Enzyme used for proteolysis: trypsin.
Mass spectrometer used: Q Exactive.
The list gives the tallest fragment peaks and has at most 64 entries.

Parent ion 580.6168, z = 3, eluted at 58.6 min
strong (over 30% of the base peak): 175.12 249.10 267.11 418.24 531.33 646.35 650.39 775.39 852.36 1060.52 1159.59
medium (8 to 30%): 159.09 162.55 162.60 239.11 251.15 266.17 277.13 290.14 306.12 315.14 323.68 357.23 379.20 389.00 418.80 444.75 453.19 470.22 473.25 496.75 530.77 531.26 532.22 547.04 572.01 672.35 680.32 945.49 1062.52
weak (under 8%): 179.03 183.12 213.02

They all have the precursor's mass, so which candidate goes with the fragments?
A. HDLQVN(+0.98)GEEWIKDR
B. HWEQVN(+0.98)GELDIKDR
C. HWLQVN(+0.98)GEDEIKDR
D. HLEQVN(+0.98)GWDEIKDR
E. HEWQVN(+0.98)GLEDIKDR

HEWQVN(+0.98)GLEDIKDR, listed as E.

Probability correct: 99%
Peak assignments:
imm(W): 159.09
y1: 175.12
a2: 239.11
b2-18: 249.10
y4(2+): 266.17
b2: 267.11
y2: 290.14
internal-WQ: 315.14
y5(2+): 323.68
y6-18(2+): 379.20
y3: 418.24
b3: 453.19
y8(2+): 473.25
y9(2+): 530.77
y4: 531.33
y5: 646.35
b5: 680.32
y6: 775.39
b7: 852.36
y8: 945.49
y9: 1060.52
y10: 1159.59